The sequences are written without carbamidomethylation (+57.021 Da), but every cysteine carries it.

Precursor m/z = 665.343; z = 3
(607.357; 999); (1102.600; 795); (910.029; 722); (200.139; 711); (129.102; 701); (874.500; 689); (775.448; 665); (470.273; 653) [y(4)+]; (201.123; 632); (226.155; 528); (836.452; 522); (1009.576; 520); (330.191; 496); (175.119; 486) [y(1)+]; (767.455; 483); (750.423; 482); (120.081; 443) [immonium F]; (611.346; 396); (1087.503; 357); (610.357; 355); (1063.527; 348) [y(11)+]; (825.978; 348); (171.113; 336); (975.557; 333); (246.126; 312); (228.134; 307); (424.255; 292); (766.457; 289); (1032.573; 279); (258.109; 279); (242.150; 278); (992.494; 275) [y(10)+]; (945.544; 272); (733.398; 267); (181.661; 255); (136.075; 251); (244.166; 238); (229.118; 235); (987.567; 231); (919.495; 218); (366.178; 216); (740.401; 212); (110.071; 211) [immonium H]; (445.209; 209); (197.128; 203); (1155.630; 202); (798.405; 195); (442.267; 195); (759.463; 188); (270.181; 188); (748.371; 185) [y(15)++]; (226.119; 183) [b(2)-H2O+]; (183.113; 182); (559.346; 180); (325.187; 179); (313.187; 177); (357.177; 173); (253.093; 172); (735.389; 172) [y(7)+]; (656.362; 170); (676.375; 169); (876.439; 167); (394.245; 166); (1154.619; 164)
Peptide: DKGVVGFDIAGAEAGHPPTR - fairly confident
Modifications: none; Chemical formula: C87H136N26O28; Protein match: Adenosine deaminase (add, P63907); Protein's organism: Mycobacterium tuberculosis; Measured neutral mass: 1993.007 Da
Looks chimeric with: IGVAADIGAAPAPKPAPKPVPEPAPTPK, 4+, precursor 665.13. Ions: 171.11 -> b(2)+, 244.17 -> y(2)+, 270.18 -> b(3)+, 442.27 -> y(4)+, 610.36 -> y(6)+, 836.45 -> y(8)+, 1032.57 -> y(10)+

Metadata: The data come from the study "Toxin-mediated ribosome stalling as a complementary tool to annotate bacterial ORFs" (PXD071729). The biological source of the sample is Mycobacterium tuberculosis H37Rv. Proteolysis was carried out with trypsin. Acquisition was done on Orbitrap Eclipse.